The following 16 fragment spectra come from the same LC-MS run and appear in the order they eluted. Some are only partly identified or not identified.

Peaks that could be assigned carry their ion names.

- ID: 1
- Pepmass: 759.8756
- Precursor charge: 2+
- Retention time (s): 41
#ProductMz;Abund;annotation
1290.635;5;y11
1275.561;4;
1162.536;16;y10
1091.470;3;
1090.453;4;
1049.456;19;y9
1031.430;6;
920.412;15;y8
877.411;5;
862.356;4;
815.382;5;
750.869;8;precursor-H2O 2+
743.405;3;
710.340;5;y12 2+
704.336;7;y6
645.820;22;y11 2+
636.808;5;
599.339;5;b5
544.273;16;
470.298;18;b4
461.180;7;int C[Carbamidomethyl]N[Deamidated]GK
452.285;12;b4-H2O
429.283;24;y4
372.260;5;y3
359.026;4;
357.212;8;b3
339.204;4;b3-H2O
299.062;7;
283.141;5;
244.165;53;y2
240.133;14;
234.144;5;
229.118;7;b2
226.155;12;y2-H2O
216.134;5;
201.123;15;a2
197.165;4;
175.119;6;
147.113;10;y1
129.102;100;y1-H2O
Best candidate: VEKLESEC[Carbamidomethyl]N[Deamidated]GKPK - near certain
Mods: carbamidomethylation on C8 and deamidation on N9
Chemical formula: C63H107N17O24S
Monoisotopic mass: 1517.7396 Da
Share of listed intensity explained: 78%
Observed mass: 1517.737 Da

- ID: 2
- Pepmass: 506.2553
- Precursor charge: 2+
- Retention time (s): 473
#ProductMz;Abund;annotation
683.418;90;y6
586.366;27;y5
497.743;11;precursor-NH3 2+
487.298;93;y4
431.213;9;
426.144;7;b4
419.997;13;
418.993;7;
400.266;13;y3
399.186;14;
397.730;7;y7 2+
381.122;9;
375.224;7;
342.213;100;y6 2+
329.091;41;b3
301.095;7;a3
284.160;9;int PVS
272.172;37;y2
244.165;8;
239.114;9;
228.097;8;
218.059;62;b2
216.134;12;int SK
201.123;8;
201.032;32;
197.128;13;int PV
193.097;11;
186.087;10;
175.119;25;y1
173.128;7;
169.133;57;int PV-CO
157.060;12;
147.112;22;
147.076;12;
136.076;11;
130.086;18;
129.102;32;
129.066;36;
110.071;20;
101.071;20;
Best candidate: C[Carbamidomethyl]GQ[Ammonia-loss]PVSKPR - likely
Observed mass: 1010.496 Da

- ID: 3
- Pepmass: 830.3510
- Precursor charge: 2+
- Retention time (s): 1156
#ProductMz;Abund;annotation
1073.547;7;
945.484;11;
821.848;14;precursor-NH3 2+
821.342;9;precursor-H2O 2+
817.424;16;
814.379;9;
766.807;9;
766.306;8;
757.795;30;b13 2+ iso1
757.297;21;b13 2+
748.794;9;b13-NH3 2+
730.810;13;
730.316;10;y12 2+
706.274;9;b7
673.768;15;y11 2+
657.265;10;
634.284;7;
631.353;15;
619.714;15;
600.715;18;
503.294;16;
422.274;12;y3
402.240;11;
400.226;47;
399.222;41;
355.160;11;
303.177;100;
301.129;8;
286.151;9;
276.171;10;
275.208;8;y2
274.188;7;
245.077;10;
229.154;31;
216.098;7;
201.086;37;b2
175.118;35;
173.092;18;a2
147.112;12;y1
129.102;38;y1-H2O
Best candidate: AELPAADQC[Carbamidomethyl]EDFKK with a calcium ion in place of two protons (+37.947 Da); the site is not settled - toss-up
Observed mass: 1658.687 Da

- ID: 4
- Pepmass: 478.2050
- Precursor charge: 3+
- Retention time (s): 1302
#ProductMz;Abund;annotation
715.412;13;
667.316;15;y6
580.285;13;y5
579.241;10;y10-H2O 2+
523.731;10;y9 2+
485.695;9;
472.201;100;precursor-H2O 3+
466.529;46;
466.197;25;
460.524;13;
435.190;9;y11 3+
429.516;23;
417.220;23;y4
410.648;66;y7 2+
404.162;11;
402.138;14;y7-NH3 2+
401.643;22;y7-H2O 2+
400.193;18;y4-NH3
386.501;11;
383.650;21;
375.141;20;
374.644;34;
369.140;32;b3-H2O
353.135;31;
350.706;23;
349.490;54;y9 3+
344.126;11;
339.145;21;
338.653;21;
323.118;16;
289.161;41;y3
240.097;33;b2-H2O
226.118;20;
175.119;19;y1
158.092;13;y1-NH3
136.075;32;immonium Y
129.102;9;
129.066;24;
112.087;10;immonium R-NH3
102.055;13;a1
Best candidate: EQELIDSYQGGR + a calcium ion in place of two protons (+37.947 Da) (site open) - very likely
Observed mass: 1431.593 Da

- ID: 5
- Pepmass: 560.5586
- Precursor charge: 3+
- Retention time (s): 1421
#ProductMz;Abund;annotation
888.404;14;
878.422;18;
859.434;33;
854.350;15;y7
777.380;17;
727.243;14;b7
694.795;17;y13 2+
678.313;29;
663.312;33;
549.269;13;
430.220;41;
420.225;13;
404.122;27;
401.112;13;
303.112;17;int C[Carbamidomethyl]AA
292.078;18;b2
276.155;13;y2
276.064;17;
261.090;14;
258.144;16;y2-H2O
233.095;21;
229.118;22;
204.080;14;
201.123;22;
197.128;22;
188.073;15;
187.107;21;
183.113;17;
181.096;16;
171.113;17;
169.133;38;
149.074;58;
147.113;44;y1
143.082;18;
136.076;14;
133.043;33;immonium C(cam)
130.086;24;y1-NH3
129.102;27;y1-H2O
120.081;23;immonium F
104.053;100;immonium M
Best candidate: MC[Carbamidomethyl]AAEAAVSDDNFEK with a sodium ion in place of a proton (+21.982 Da); the site is not settled - toss-up
Observed mass: 1678.654 Da

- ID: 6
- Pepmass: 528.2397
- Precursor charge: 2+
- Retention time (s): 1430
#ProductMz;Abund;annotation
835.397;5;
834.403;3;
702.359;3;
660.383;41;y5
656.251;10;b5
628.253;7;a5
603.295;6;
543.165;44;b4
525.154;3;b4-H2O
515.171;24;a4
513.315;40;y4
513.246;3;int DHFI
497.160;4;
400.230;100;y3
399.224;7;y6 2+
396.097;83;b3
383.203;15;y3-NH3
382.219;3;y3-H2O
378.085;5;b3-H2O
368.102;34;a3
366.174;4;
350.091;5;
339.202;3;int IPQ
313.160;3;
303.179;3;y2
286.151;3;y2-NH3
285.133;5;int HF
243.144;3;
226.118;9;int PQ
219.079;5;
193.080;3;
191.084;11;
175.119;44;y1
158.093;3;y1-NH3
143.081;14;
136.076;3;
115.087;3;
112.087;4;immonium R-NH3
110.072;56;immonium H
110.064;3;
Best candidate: C[Pyro-carbamidomethyl]DHFIPQR - likely
Observed mass: 1054.465 Da

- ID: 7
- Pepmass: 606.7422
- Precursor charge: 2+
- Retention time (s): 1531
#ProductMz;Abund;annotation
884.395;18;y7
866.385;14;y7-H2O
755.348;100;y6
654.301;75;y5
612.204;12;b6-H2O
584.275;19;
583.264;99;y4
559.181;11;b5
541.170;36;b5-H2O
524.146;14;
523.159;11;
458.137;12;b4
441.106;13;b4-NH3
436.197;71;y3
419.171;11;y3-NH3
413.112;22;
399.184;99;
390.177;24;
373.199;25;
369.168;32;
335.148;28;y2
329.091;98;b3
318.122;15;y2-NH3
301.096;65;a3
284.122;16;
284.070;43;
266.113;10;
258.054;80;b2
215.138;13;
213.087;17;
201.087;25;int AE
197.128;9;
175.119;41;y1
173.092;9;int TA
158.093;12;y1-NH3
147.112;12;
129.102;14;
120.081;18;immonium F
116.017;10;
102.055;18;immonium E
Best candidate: C[Carbamidomethyl]N[Ammonia-loss]AETAFTC[Carbamidomethyl]R - likely
Observed mass: 1211.470 Da

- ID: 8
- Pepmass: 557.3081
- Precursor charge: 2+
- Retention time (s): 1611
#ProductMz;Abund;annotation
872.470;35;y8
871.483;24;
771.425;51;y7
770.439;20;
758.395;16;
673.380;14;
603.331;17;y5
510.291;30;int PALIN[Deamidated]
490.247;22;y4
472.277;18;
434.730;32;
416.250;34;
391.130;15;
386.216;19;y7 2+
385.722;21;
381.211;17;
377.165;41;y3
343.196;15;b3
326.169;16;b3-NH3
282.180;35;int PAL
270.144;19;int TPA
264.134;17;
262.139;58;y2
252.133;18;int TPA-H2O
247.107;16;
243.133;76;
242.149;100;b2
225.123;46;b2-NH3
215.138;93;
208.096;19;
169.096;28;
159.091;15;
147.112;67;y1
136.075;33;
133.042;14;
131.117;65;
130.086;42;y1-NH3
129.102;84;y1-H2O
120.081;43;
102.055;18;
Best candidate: LQTPALIN[Deamidated]DK - near certain
Mods: deamidation on N8
Chemical formula: C49H84N12O17
Monoisotopic mass: 1112.6077 Da
Share of listed intensity explained: 52%
Observed mass: 1112.602 Da

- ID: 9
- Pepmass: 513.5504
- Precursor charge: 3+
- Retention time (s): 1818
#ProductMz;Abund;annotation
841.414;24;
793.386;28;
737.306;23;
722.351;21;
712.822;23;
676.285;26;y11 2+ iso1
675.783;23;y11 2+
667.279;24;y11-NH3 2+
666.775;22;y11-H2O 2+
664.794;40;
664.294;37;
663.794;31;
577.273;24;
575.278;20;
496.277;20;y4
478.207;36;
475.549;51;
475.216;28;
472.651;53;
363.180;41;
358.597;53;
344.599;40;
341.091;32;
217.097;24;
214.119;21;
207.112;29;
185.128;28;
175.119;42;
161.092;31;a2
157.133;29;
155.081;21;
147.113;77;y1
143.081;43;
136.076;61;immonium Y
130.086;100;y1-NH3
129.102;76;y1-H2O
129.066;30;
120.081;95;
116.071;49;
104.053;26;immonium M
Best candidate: STDNMEVEVYSVK plus a calcium ion in place of two protons (+37.947 Da), site not determined - toss-up
Observed mass: 1537.629 Da

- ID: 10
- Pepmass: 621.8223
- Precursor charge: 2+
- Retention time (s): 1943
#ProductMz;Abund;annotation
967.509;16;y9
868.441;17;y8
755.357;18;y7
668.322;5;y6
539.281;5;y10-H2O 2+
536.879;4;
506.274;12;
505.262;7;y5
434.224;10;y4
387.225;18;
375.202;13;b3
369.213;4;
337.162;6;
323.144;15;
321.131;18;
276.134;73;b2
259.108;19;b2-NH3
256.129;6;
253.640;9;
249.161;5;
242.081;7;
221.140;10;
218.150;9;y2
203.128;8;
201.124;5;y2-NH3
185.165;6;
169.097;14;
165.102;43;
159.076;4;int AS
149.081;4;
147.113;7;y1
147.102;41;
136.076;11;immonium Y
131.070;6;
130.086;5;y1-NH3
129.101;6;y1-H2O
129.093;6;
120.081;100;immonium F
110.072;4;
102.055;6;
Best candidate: FQVISYASQ[Deamidated]AK - near certain
Mods: deamidation on Q9
Chemical formula: C57H87N13O18
Monoisotopic mass: 1241.6292 Da
Share of listed intensity explained: 57%
Observed mass: 1241.630 Da

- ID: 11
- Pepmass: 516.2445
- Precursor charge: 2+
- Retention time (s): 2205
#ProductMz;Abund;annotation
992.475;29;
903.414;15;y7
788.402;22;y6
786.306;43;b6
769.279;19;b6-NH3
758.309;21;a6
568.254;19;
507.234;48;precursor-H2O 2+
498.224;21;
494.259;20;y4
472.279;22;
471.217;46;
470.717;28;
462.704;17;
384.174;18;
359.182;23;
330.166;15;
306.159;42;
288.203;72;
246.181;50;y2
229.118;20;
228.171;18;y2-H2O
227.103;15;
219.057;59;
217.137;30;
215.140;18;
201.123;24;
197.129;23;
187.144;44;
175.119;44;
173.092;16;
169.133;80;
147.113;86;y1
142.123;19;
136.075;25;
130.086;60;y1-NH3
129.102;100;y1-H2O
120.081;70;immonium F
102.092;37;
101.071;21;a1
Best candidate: QDFFPEVK + a sodium ion in place of a proton (+21.982 Da) (site open) - very likely
Observed mass: 1030.474 Da

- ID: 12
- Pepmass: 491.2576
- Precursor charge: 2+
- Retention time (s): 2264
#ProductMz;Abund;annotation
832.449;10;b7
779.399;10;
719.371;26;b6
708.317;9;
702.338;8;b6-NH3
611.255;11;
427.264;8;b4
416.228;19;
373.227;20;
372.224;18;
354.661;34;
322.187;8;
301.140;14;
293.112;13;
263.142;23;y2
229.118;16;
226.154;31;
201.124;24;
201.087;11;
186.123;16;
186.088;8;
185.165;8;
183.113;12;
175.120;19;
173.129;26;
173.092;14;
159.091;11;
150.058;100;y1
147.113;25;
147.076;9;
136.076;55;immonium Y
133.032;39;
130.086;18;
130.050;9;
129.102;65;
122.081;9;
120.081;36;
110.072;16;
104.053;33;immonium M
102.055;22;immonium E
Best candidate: KLGQYEIM - toss-up
Observed mass: 980.501 Da

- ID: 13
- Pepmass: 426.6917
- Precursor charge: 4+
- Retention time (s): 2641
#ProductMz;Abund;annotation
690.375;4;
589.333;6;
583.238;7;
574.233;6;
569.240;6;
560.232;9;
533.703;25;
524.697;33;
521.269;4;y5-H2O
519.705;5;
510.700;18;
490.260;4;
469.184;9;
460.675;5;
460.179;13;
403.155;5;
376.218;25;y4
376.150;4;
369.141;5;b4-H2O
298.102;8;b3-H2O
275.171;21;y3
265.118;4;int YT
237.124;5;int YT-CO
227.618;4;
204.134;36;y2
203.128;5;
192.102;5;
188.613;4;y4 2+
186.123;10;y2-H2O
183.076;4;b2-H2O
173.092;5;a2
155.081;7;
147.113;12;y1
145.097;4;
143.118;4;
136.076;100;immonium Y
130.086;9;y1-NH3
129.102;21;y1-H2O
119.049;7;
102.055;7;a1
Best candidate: EADAIAVDGGEVYTAGK and a calcium ion in place of two protons (+37.947 Da), position not fixed by the fragments - toss-up
Observed mass: 1702.738 Da

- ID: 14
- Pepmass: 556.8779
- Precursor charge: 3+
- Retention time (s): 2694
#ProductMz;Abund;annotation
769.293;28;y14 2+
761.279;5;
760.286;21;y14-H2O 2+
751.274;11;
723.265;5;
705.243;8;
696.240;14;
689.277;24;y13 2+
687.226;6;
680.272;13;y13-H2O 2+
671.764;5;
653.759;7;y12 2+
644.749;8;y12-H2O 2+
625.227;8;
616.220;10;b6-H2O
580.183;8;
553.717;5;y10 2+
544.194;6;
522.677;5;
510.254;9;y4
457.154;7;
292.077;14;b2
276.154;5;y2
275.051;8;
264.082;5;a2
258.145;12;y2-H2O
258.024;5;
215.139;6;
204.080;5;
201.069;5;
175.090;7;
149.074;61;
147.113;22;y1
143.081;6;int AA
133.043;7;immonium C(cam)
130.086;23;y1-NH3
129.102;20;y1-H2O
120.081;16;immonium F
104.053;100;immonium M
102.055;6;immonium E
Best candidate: MC[Carbamidomethyl]AAEAAVSDDSFEK with a calcium ion in place of two protons (+37.947 Da) (unlocalised) - very likely
Observed mass: 1667.612 Da

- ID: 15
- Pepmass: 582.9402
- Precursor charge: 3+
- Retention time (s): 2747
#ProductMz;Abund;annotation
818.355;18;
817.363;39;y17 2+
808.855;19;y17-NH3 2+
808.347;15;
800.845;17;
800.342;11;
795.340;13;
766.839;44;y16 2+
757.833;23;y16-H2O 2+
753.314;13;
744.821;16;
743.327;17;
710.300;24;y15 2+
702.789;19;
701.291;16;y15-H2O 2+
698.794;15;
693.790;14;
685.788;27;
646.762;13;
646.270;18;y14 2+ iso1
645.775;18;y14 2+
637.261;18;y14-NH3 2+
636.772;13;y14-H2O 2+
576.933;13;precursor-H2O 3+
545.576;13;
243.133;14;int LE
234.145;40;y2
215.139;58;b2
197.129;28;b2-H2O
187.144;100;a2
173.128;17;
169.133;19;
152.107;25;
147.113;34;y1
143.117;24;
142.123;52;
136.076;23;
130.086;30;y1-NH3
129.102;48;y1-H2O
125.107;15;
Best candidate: LTLEAEGSSASSAATVSK with a calcium ion in place of two protons (+37.947 Da); the site is not settled - toss-up
Observed mass: 1745.799 Da

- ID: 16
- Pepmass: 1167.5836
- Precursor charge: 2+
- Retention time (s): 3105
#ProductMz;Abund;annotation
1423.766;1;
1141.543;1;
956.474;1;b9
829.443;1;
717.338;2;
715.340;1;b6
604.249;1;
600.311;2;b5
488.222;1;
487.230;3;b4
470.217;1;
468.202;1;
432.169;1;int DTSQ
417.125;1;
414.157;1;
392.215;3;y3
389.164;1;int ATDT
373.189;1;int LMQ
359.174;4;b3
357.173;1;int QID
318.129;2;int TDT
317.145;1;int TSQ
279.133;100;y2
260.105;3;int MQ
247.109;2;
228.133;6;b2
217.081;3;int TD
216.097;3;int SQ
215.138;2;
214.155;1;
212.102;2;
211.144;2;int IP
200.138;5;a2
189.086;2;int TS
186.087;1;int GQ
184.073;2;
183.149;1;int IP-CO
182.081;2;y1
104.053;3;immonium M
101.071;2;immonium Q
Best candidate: NLMQIDAGLGQVVATDTSQIPY - very likely
Mods: none
Chemical formula: C101H164N26O35S
Monoisotopic mass: 2333.1573 Da
Share of listed intensity explained: 88%
Observed mass: 2333.153 Da

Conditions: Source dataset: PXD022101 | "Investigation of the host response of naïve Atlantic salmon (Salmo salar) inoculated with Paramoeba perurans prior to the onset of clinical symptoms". Origin (species): Salmo salar. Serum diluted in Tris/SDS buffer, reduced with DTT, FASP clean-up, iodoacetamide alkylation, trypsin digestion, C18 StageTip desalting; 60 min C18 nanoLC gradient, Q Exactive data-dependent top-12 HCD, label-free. Sample details: material: blood serum. Peptides were generated by digestion with trypsin. Data were collected with HCD fragmentation on Q Exactive.